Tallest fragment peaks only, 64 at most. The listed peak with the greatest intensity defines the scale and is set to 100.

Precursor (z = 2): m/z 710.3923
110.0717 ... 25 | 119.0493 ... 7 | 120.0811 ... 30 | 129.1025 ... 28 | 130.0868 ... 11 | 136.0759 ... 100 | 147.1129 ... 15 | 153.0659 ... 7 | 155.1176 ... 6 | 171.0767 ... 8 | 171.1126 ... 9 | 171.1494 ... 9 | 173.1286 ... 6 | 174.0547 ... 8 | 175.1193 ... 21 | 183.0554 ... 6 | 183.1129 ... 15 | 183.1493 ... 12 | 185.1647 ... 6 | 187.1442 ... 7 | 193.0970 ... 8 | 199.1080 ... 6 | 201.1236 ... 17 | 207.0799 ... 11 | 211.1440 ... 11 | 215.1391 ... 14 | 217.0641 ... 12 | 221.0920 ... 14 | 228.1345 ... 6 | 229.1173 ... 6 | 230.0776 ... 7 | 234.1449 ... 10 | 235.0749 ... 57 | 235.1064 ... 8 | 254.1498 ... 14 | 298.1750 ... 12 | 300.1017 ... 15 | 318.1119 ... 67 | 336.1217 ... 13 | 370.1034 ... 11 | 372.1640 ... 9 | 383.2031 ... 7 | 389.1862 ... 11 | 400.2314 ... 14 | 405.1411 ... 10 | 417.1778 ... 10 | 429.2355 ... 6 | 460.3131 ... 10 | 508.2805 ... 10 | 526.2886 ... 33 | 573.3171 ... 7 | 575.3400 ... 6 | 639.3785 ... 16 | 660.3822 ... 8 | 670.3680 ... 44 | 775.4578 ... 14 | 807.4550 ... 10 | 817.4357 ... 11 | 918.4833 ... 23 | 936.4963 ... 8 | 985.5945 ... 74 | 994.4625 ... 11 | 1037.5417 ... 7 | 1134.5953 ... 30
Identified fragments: 147.1129: y1 | 234.1449: y2 | 460.3131: y4 | 575.3400: y5 | 775.4578: y7 | 985.5945: y9 | 235.0749: b2 | 336.1217: b3 | 129.1025: y1-H2O | 130.0868: y1-NH3 | 171.0767: b2-CH4SO | 217.0641: b2-H2O | 318.1119: b3-H2O | 417.1778: b4-H2O | 207.0799: a2 | 298.1750: internal TVP | 429.2355: internal LSLD | 526.2886: internal PLSLD
Rank 1: M(+15.99)STVPLSLDILSK 0.99
Modified residues: oxidation on M1 | Chemical formula: C62H110N14O21S | Backbone bonds with an ion: 8 of 12 | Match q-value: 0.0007 | Termini: one end was not made by the enzyme | Order not shown by the fragments: M1-S2, P5-L6, S7-L8

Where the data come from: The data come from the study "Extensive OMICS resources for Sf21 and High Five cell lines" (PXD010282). Species listed for the study: Spodoptera frugiperda and Trichoplusia ni. Sample details: strain: Sf21; material: cells; extract: tryptic peptides, high pH reversed-phase prefractionated; method: MaxQuant Andromeda peak list, HCD FTMS. Enzyme used for proteolysis: trypsin. These are deconvoluted peaks, so an ion of higher charge, the precursor included, can appear at its 1+ m/z.